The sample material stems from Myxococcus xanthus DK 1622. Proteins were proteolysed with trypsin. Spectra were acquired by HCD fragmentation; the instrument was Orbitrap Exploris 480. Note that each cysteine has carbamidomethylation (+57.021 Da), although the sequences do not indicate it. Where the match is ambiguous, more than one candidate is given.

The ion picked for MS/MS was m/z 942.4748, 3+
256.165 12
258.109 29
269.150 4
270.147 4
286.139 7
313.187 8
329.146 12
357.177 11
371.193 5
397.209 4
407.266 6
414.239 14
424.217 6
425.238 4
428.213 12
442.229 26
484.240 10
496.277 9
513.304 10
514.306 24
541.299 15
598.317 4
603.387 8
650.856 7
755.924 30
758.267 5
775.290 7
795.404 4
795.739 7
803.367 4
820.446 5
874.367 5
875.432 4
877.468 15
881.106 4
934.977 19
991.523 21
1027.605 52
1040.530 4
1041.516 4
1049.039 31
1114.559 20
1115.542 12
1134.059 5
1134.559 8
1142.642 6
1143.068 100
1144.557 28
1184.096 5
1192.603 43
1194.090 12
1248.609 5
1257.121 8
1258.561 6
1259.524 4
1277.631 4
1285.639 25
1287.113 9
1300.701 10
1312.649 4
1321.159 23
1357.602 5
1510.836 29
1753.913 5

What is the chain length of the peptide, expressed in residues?
27 residues.

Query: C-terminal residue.
The residue is lysine (K).

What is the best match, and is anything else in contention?
ALAGEVGMDLDNEPLGTDPNGRPVFLK (confidence 0.99)

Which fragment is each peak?
407.266 [y3], 603.387 [y5], 1027.605 [y9], 514.306 [y9 2+], 1142.642 [y10], 1300.701 [y12], 650.856 [y12 2+], 1510.836 [y14], 755.924 [y14 2+], 820.446 [y15 2+], 1753.913 [y16], 877.468 [y16 2+], 934.977 [y17 2+], 991.523 [y18 2+], 1049.039 [y19 2+], 1114.559 [y20 2+], 1143.068 [y21 2+], 1192.603 [y22 2+], 1257.121 [y23 2+], 1285.639 [y24 2+], 1321.159 [y25 2+], 881.106 [y25 3+], 256.165 [b3], 313.187 [b4], 442.229 [b5], 541.299 [b6], 598.317 [b7], 1040.530 [y19-NH3 2+], 1134.059 [y21-H2O 2+], 1134.559 [y21-NH3 2+], 1184.096 [y22-NH3 2+], 1248.609 [y23-NH3 2+], 1312.649 [y25-NH3 2+], 424.217 [b5-H2O], 414.239 [a5], 513.304 [a6], 258.109 [int AGE], 286.139 [int GEV], 357.177 [int AGEV], 371.193 [int LAGE], 397.209 [int EPLG], 484.240 [int PLGTD]